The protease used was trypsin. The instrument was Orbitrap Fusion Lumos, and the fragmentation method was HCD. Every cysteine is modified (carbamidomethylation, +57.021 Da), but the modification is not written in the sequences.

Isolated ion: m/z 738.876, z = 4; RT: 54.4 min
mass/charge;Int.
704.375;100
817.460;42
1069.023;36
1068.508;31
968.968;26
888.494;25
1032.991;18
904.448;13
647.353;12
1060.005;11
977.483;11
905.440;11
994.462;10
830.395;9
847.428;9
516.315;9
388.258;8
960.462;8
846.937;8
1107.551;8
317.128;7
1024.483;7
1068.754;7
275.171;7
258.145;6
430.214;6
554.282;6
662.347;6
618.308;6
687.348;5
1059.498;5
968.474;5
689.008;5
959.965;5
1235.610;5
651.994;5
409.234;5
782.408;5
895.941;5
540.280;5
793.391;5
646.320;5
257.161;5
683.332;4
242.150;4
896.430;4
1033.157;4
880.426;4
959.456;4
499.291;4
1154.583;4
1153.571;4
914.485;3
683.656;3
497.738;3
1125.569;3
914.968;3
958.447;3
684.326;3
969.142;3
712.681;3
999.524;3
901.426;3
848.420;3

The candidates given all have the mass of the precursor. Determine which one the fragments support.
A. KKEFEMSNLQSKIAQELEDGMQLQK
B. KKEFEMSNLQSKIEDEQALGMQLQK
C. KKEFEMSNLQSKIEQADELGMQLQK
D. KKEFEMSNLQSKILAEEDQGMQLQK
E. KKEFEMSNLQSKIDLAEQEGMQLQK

KKEFEMSNLQSKIEDEQALGMQLQK (B). Matched ions (b and y): 16 for A, 27 for B, 21 for C, 16 for D and 16 for E.

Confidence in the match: 99%
Ions assigned:
m/z 242.150: int LQ
m/z 257.161: y2-H2O
m/z 258.145: y2-NH3
m/z 275.171: y2
m/z 317.128: int GMQ
m/z 388.258: y3
m/z 409.234: y7++
m/z 430.214: int LGMQ
m/z 497.738: b8++
m/z 499.291: y4-NH3
m/z 516.315: y4
m/z 554.282: b9++
m/z 618.308: b10++
m/z 646.320: b16+++
m/z 647.353: y5
m/z 662.347: b5
m/z 687.348: y6-NH3
m/z 689.008: b17+++
m/z 704.375: y6
m/z 712.681: b18+++
m/z 782.408: b13++
m/z 793.391: b6
m/z 817.460: y7
m/z 846.937: b14++
m/z 880.426: b7
m/z 888.494: y8
m/z 895.941: b15-NH3++
m/z 904.448: b15++
m/z 914.968: y16-NH3++
m/z 959.965: b16-H2O++
m/z 960.462: b16-NH3++
m/z 968.968: b16++
m/z 994.462: b8
m/z 999.524: y9-NH3
m/z 1024.483: b17-NH3++
m/z 1032.991: b17++
m/z 1059.498: b18-H2O++
m/z 1060.005: b18-NH3++
m/z 1068.508: b18++
m/z 1107.551: b9
m/z 1153.571: b20++
m/z 1235.610: b10